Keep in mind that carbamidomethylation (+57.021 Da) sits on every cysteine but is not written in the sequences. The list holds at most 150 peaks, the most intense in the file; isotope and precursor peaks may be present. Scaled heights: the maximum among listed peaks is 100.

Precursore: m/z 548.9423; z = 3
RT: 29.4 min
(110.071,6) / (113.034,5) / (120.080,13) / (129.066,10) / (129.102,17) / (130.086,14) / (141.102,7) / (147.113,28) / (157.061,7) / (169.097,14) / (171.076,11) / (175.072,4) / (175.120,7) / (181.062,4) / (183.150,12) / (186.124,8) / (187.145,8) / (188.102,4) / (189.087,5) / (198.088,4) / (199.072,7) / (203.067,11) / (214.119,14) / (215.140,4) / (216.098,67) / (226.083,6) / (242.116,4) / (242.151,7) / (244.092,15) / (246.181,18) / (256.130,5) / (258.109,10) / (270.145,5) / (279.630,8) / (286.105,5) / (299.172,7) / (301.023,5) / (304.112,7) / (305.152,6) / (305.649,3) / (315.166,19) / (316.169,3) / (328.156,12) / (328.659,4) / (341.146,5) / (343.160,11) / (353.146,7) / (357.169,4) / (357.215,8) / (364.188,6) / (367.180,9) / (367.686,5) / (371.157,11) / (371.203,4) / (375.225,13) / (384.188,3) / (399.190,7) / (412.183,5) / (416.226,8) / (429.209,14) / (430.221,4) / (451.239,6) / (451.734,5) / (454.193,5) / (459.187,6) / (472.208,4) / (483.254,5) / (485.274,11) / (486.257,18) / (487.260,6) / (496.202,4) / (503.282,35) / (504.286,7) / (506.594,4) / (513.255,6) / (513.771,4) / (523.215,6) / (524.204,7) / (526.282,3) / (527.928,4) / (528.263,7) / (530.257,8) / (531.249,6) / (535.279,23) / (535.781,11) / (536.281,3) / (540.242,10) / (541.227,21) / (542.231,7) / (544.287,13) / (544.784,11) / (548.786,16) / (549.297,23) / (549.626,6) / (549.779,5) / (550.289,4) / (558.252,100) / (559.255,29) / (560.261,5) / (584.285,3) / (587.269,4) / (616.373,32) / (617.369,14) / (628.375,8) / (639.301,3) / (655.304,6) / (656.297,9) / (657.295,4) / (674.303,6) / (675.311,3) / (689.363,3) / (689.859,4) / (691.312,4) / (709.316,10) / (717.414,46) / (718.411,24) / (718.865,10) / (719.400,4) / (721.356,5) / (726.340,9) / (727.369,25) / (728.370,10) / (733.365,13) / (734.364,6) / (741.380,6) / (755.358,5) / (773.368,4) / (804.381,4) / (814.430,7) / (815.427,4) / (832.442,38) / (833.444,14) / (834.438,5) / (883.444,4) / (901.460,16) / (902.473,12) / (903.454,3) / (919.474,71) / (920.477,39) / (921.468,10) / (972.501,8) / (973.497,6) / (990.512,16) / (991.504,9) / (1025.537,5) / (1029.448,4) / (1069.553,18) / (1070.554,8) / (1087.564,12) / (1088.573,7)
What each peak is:
147.113	y1 +K
246.181	y2 +V
375.225	y3 +E
503.282	y4 +Q
616.373	y5 +L
717.414	y6 +T
832.442	y7 +D
919.474	y8 +S
990.512	y9 +A
1087.564	y10 +P
544.287	y10(2+)
216.098	b2 +TN
315.166	b3 +V
429.209	b4 +N
558.252	b5 +E
655.304	b6 +P
726.340	b7 +A
1029.448	b10 +SDT
129.102	y1-H2O
130.086	y1-NH3
357.215	y3-H2O
485.274	y4-H2O
486.257	y4-NH3
814.430	y7-H2O
901.460	y8-H2O
451.239	y8-H2O(2+)
972.501	y9-H2O
1069.553	y10-H2O
535.279	y10-H2O(2+)
198.088	b2-H2O
199.072	b2-NH3
412.183	b4-NH3
540.242	b5-H2O
541.227	b5-NH3
709.316	b7-NH3
188.102	a2
530.257	a5
141.102	int(PA-CO)
169.097	int(PA)
175.072	int(SD-CO)
186.124	int(NV-CO)
187.145	int(TL-CO)
203.067	int(SD)
214.119	int(NV)
215.140	int(TL)
226.083	int(NE-H2O)
242.151	int(LQ)
244.092	int(NE)
256.130	int(PAS)
258.109	int(QE)
286.105	int(SDT-H2O)
304.112	int(SDT)
341.146	int(NEP)
343.160	int(VNE)
371.157	int(PASD)
316.169	b3 13C
487.260	y4-NH3 13C
504.286	y4 13C
535.781	y10-H2O(2+) 13C
536.281	y10-H2O(2+) 13C2
542.231	b5-NH3 13C
544.784	y10(2+) 13C
559.255	b5 13C
560.261	b5 13C2
718.411	y6 13C
815.427	y7-H2O 13C
833.444	y7 13C
920.477	y8 13C
973.497	y9-H2O 13C
1070.554	y10-H2O 13C
1088.573	y10 13C
Likeliest peptide: TNVNEPASDTLQEVK
Certainty: very high, 99%
Modified residues: none | Chemical formula: C68H113N19O28 | Share of listed intensity explained: 68% | Cleavages seen: 13 of 14 | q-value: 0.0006 | Source protein: Chymase (Cma1, P50339) | Species: Rattus norvegicus | Measured neutral mass: 1643.805 Da | Order taken from the database: T1-N2

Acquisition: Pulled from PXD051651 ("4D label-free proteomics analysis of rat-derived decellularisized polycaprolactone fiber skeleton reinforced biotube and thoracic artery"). Sample origin: Rattus norvegicus. The study profiles the proteins in two decellularized rat-derived scaffolds to judge their capacity to induce vascular regeneration as vascular grafts. It compares a decellularized polycaprolactone fiber skeleton reinforced biotube with decellularized thoracic artery using label-free proteomics. Sample details: material: decellularized polycaprolactone fiber reinforced biotube. Proteins were proteolysed with trypsin. Precursors were fragmented using HCD; instrument: Orbitrap Fusion.